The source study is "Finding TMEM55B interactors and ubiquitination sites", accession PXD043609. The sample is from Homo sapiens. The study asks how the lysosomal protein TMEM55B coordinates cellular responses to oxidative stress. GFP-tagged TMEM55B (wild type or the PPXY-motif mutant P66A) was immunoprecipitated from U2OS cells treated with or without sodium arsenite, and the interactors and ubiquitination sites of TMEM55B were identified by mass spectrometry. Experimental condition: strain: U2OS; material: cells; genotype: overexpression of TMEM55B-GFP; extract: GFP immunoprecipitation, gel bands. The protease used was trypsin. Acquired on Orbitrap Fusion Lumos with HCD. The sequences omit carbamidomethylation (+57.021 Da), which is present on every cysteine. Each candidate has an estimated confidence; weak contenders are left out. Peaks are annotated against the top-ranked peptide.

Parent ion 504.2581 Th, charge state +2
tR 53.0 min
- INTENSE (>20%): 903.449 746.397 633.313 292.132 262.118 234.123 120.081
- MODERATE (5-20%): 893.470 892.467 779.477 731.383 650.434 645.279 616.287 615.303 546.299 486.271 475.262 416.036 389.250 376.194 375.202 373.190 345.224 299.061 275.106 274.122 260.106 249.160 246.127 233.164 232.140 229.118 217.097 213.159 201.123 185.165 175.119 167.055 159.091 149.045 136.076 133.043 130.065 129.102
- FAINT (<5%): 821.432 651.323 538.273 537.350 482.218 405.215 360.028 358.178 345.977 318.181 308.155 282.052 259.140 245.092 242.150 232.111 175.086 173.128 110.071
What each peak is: 120.081 = imm(F), 133.043 = imm(C(cam)), 175.119 = y1, 232.140 = y2, 234.123 = a2, 242.150 = int(LQ), 245.092 = b2-17, 246.127 = int(CL-28), 262.118 = b2, 274.122 = int(CL), 345.224 = y3, 358.178 = b3-17, 375.202 = b3, 616.287 = y5-17, 633.313 = y5, 645.279 = b5-18, 746.397 = y6, 893.470 = y7
Best match: NFLQCLGR [99%]
Modified residues: only the fixed ones
Chemical formula: C43H70N14O12S
Precursor error: -0.2 ppm
Cleavages seen: 6 of 7
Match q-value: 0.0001
Protein match: Rab proteins geranylgeranyltransferase component A 2 (CHML, P26374)
Location: 362-369
Taxon: Homo sapiens
Measured neutral mass: 1006.502 Da
Order not fixed by the main ion series: Q4-C5